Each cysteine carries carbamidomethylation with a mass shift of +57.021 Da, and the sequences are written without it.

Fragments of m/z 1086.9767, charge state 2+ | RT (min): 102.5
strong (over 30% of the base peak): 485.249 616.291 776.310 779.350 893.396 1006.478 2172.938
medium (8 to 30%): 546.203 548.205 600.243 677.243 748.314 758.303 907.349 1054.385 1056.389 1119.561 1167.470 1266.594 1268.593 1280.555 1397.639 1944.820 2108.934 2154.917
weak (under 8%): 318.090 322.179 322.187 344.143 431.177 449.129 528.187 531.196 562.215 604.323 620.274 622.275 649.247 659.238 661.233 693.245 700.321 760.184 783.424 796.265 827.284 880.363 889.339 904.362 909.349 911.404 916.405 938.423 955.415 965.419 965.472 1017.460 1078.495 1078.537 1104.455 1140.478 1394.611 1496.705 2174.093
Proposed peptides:
1) DLDSDMVMM[+15.9949]LINYMYFR: confident
Chemical formula: C95H145N21O29S4
Calculated monoisotopic mass: 2171.9400 Da
Precursor mass error: -0.5 ppm
Intensity explained: 79%
Backbone bonds with an ion: 14 of 16
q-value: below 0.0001
Order not shown by the fragments: D1-L2, F16-R17
Explained peaks: 318.090 -> int. DSD | 322.187 -> y2 | 344.143 -> b3 | 431.177 -> b4 | 449.129 -> int. DSDM | 485.249 -> y3 | 528.187 -> b5-H2O | 546.203 -> b5 | 616.291 -> y4 | 649.247 -> a6 | 659.238 -> b6-H2O | 677.243 -> b6 | 748.314 -> a7 | 758.303 -> b7-H2O | 776.310 -> b7 | 779.350 -> y5 | 889.339 -> b8-H2O | 893.396 -> y6 | 907.349 -> b8 | 1006.478 -> y7 | 1054.385 -> b9 | 1119.561 -> y8 | 1167.470 -> b10 | 1266.594 -> y9 | 1280.555 -> b11 | 1397.639 -> y10 | 1496.705 -> y11 | 1944.820 -> y15 | 2172.938 -> prec

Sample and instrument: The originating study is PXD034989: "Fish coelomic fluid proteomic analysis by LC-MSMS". Peptides were produced with trypsin as the protease. The data come from timsTOF Pro.